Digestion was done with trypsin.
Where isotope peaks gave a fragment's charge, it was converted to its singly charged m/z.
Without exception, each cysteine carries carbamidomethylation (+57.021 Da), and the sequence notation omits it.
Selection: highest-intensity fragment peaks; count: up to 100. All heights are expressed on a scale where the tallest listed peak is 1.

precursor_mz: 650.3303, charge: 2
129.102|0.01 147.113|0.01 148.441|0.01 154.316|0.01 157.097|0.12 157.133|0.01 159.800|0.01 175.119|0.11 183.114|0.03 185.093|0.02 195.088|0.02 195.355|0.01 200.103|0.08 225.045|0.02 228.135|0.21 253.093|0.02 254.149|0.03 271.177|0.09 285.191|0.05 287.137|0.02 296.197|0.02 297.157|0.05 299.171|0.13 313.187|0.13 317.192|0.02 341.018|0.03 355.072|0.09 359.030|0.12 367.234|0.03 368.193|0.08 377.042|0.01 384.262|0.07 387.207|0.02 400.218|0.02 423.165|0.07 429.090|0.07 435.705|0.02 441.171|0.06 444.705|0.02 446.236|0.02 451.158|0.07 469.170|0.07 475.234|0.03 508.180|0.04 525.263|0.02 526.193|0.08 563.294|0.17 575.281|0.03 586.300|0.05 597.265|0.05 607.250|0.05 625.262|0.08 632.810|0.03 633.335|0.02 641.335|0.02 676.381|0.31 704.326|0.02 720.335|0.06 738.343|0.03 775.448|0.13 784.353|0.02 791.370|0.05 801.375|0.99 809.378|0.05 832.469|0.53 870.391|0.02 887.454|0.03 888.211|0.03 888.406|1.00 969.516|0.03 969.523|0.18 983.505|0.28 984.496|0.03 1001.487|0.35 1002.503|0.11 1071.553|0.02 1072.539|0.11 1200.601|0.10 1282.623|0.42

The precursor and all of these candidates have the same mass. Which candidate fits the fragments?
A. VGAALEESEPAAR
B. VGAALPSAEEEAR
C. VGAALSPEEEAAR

The answer is C.

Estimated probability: 0.99
Fragment ions: 888.406: y8, 801.375: y7, 1001.487: y9, 228.135: b3, 299.171: b4, 313.187: int GAAL, 157.097: b2, 175.119: y1, 1072.539: y10, 1200.601: y12, 271.177: a4, 200.103: int GAA, 575.281: y5, 704.326: y6, 317.192: y3, 446.236: y4, 870.391: y8-H2O, 444.705: y8²⁺, 641.335: p-H2O²⁺, 435.705: y8-H2O²⁺, 185.093: int SP, 784.353: y7-NH3, 129.102: a2